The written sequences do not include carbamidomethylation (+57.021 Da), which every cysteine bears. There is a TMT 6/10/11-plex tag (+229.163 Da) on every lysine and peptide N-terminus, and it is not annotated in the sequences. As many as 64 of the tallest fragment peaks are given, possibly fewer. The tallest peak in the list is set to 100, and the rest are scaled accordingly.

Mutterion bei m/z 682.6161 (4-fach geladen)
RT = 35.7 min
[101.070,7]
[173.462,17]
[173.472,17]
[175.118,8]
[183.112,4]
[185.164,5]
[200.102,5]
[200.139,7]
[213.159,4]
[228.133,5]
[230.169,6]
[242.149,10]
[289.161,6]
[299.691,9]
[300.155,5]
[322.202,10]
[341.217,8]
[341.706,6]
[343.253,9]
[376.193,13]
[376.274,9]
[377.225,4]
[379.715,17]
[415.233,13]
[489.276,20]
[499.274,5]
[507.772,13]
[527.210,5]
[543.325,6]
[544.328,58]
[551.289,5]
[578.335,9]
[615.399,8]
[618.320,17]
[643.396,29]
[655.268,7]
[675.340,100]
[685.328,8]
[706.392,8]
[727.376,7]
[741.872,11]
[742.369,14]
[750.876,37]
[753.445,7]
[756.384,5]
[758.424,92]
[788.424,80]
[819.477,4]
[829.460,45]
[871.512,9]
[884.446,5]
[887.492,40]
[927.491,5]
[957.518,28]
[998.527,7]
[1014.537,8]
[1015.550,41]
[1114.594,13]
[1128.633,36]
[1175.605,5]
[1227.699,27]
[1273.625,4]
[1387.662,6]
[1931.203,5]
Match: ISNVDAQGSGDNIVIQVIGEISNR (prob. 99%)
PTMs: only the fixed ones
Formula: C112[13C]4H196N33[15N]O41
Precursor error: -1.8 ppm
Matched intensity: 72%
Bond coverage: 20 of 23
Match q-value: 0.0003
Source protein: Uncharacterized protein (CTHT_0025970, G0S697)
Location: 105-128
Species: Chaetomium thermophilum
Precursor neutral mass: 2726.435 Da
Assigned peaks:
175.118	y1+
289.161	y2+
376.193	y3+
489.276	y4+
618.320	y5+
675.340	y6+
788.424	y7+
887.492	y8+
1015.550	y9+
1128.633	y10+
1227.699	y11+
343.253	b1+
544.328	b3+
643.396	b4+
758.424	b5+
829.460	b6+
957.518	b7+
1014.537	b8+
1273.625	b11+
1387.662	b12+
998.527	y9-NH3+
499.274	y9-H2O++
615.399	a4+
185.164	int. IV-CO
200.102	int. AQ
200.139	int. NI-CO
213.159	int. IV
228.133	int. NI
242.149	int. IQ
300.155	int. IGE
341.217	int. VIQ
101.070	Q immonium
230.169	tag ion

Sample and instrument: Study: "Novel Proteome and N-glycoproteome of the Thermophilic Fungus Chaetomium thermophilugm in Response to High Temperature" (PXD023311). Sample: Thermochaetoides thermophila. Sample details: strain: CGMCC 3.17990; material: mycelium; medium: CCM medium; time: 3 days growth; temperature: 30, 50 and 55 °C mixed in one TMT set; fraction: 7. Protease used: trypsin. Tandem mass spectra were obtained on Q Exactive Plus by means of HCD fragmentation.